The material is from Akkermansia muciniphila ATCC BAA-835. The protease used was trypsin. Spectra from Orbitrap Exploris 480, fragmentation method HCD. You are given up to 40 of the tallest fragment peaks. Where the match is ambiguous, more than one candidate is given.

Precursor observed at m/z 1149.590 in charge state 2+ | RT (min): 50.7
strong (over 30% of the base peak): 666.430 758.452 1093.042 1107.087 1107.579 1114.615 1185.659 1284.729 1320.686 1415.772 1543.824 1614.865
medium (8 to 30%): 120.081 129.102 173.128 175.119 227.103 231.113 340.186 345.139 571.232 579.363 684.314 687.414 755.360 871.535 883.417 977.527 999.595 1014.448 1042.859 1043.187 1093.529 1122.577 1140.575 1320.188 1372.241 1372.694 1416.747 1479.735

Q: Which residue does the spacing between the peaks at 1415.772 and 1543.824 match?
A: Observed 128.052, residue mass 128.059, matched to glutamine (Q).

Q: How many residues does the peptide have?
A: Length: 21 residues.

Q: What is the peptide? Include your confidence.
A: TENPELAQMVADQIANTALLR
Assignment confidence: 99%

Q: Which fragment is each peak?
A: 175.119 [y1], 227.103 [internal PE], 340.186 [internal PEL], 345.139 [b3], 571.232 [b5], 684.314 [b6], 687.414 [y6], 755.360 [b7], 758.452 [y7], 871.535 [y8], 883.417 [b8], 977.527 [y18^2], 999.595 [y9], 1014.448 [b9], 1114.615 [y10], 1140.575 [prec-H2O^2], 1185.659 [y11], 1284.729 [y12], 1415.772 [y13], 1543.824 [y14], 1614.865 [y15]

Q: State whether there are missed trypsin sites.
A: Zero missed sites.

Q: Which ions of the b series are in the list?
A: b3, b5, b6, b7, b8 and b9.

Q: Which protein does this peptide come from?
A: Chaperone protein HtpG (htpG, B2UP42), residues 569 to 589.

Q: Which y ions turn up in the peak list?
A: y1, y6, y7, y8, y9, y10, y11, y12, y13, y14, y15 and y18.